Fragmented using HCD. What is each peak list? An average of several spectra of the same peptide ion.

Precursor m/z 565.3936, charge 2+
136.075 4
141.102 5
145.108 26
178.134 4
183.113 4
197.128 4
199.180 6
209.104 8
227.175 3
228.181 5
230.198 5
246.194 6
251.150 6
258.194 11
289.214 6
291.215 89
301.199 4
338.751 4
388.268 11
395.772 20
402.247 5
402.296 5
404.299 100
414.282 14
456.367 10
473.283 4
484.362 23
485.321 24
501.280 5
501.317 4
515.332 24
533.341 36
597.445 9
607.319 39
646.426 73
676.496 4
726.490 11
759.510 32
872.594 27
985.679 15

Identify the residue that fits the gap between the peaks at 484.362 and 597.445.
The distance between the peaks is 113.083, which fits the residue mass of leucine or isoleucine (L/I), 113.084.

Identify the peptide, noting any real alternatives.
[+144.1021]-LIILELK[+144.1021] (firm, 99%)

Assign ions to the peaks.
291.22,y1
404.30,y2
533.34,y3
646.43,y4
759.51,y5
872.59,y6
258.19,b1
484.36,b3
597.45,b4
726.49,b5
515.33,y3-H2O
230.20,a1
456.37,a3
199.18,internal II-CO
227.18,internal II
145.11,intact tag

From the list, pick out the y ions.
y1, y2, y3, y4, y5 and y6.